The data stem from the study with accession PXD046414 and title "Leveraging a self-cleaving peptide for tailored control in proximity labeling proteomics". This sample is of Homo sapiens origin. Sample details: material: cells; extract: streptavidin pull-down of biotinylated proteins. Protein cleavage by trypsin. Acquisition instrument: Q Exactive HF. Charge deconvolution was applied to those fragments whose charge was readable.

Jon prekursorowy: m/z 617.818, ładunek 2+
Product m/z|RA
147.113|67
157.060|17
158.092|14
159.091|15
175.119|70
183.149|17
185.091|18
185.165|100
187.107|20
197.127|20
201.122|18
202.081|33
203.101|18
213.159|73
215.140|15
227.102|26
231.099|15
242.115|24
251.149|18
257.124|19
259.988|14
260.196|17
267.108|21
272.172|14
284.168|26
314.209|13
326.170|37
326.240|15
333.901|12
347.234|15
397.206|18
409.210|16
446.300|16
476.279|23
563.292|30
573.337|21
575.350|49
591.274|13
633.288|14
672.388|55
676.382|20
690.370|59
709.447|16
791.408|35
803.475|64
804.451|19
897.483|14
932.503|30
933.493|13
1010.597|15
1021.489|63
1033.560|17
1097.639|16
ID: SNTEIDVTSLR [0.99]
PTMs: none
Calculated mass: 1233.6201 Da
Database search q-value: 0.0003
From protein: S-adenosylhomocysteine hydrolase-like protein 1 (AHCYL1, O43865)
Position in protein: 400-410
Cleavage: one end was not made by the enzyme
Residues whose order the peaks leave open: S1-N2, T8-L10
Peak identities: 158.092 -> y1-17, 175.119 -> y1, 202.081 -> b2, 476.279 -> y4, 575.350 -> y5, 690.370 -> y6, 803.475 -> y7, 932.503 -> y8, 1033.560 -> y9